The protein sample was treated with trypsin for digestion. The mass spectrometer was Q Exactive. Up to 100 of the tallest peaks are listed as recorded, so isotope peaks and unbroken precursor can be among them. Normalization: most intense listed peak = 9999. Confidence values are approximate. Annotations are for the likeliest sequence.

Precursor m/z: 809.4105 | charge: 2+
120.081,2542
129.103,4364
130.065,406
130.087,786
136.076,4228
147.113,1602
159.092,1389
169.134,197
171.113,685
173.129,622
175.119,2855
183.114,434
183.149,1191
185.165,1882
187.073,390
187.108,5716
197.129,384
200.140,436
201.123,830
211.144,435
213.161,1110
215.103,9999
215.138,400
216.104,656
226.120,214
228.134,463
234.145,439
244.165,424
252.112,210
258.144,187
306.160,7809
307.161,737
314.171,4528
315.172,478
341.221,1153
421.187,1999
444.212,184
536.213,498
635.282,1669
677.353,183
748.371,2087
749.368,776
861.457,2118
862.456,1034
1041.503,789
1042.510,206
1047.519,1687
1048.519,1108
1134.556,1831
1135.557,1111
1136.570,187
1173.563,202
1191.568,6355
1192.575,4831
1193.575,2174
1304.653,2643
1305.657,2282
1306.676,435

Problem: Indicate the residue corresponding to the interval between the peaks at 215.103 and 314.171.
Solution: Peak-to-peak difference 99.068; matches valine (V), residue mass 99.068.

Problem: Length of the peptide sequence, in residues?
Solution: It has 15 residues.

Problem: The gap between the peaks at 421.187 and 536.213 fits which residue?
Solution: The gap comes to 115.026. The residue that fits is aspartate (D), residue mass 115.027.

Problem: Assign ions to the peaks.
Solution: 171.113: LG internal | 175.119: y1 | 185.165: VL-CO internal | 187.073: GE internal | 187.108: a2 | 213.161: VL internal | 215.103: b2 | 216.104: b2 iso1 | 258.144: LGS internal | 306.160: y2 | 307.161: y2 iso1 | 314.171: b3 | 315.172: b3 iso1 | 421.187: y3 | 536.213: y4 | 635.282: y5 | 748.371: y6 | 749.368: y6 iso1 | 861.457: y7 | 862.456: y7 iso1 | 1047.519: y9 | 1048.519: y9 iso1 | 1134.556: y10 | 1135.557: y10 iso1 | 1136.570: y10 iso2 | 1173.563: y11-H2O | 1191.568: y11 | 1192.575: y11 iso1 | 1193.575: y11 iso2 | 1304.653: y12 | 1305.657: y12 iso1

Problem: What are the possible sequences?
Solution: DVVLGSGEIIVDDMR
ID confidence: secure